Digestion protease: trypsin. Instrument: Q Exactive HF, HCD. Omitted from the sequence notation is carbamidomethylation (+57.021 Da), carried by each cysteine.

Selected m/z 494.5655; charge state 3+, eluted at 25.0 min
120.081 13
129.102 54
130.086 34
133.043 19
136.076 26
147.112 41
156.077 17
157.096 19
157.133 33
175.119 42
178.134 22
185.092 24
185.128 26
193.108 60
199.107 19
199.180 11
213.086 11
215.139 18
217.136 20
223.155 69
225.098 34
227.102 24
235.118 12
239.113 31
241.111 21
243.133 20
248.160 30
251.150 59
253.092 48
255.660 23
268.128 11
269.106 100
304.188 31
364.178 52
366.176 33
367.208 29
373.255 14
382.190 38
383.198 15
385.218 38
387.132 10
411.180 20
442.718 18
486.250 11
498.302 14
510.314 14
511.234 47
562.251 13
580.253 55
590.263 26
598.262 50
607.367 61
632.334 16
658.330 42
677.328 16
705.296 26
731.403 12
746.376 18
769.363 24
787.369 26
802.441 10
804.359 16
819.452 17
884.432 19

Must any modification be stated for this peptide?
Negative.

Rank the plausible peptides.
HMLESPECLHTK
Estimated probability: 0.99

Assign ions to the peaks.
269.106: b2
580.253: b5-H2O
129.102: y1-H2O
364.178: b3-H2O
598.262: b5
511.234: b4
658.330: y5
147.112: y1
382.190: b3
385.218: y3
130.086: y1-NH3
248.160: y2
367.208: y3-H2O
787.369: y6
769.363: y6-H2O
241.111: a2
411.180: CLH internal
884.432: y7
133.043: immonium C(cam)
442.718: y7 2+
498.302: y4
387.132: PEC internal

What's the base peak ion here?
The signal at m/z 269.106 is annotated b2: the first 2 residues (HM), charge 1+.

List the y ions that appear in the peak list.
y1, y2, y3, y4, y5, y6 and y7.

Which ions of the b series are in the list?
b2, b3, b4 and b5.

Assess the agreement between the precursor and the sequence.
The m/z should be 494.5674 in theory, so the error is -3.8 ppm.